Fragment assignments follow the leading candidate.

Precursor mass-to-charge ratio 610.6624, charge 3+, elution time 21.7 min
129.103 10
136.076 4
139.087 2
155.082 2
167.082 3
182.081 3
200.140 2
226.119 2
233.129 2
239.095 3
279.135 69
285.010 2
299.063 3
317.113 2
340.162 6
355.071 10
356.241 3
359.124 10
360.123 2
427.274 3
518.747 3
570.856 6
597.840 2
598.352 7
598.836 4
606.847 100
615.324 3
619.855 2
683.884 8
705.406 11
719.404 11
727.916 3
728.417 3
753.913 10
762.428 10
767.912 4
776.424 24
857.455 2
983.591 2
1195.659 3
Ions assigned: 182.081 = y1; 279.135 = y2; 200.140 = b2; 356.241 = b3; 427.274 = b7^2; 606.847 = b10^2; 683.884 = b12^2; 719.404 = b13^2; 776.424 = b14^2; 1195.659 = b10-NH3; 597.840 = b10-H2O^2; 767.912 = b14-NH3^2; 155.082 = int(PG); 226.119 = int(PGA); 340.162 = int(PGAN); 136.076 = immonium Y
What it could be:
* AKRIEVRFPDPGANPY | 0.99
PTMs: none
Molecular formula: C83H128N24O23
Theoretical neutral mass: 1828.9584 Da
Neutral mass: 1828.965 Da
Order not shown by the fragments: A1-K2, I4-R7, F8-D10, P11-G12

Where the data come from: Taxonomy: Nitrospira moscoviensis. Sample conditions: strain: M-1; genome: NZ_CP011801.1; material: cells; medium: NOB mineral salts medium with nitrite; setting: membrane bioreactor, steady state; extract: membrane protein fraction (DDM solubilised). The sample was digested using chymotrypsin. Note that the instrument was Q Exactive.